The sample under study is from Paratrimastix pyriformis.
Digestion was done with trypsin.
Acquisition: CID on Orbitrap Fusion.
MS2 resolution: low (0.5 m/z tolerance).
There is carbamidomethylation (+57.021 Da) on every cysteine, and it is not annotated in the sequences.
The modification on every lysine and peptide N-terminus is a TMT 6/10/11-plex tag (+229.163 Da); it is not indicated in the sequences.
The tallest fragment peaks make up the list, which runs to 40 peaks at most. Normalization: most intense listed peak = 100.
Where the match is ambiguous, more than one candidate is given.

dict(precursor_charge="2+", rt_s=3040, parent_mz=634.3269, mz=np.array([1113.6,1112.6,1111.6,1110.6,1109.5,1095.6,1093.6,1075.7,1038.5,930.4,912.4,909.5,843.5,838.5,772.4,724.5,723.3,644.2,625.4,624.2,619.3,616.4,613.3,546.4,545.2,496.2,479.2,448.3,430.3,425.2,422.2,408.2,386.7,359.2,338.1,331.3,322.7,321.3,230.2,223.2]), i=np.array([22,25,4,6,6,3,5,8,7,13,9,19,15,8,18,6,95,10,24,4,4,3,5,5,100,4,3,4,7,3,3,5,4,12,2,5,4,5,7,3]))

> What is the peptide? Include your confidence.
EADVQASYR
Confidence: confident
Next best: -

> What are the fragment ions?
331.3 [a1]; 338.1 [y2]; 359.2 [b1]; 408.2 [y3-NH3]; 425.2 [y3]; 430.3 [b2]; 479.2 [y4-NH3]; 496.2 [y4]; 545.2 [b3]; 546.4 [b3 13C]; 624.2 [y5]; 625.4 [prec-H2O++]; 644.2 [b4]; 723.3 [y6]; 724.5 [y6 13C]; 772.4 [b5]; 838.5 [y7]; 843.5 [b6]; 909.5 [y8]; 912.4 [b7-H2O]; 930.4 [b7]; 1093.6 [b8]

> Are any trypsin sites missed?
Zero missed sites.

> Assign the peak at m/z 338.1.
Identity of m/z 338.1: y2 - the last 2 residues (YR), charge 1+.

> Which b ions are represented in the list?
b1, b2, b3, b4, b5, b6, b7 and b8.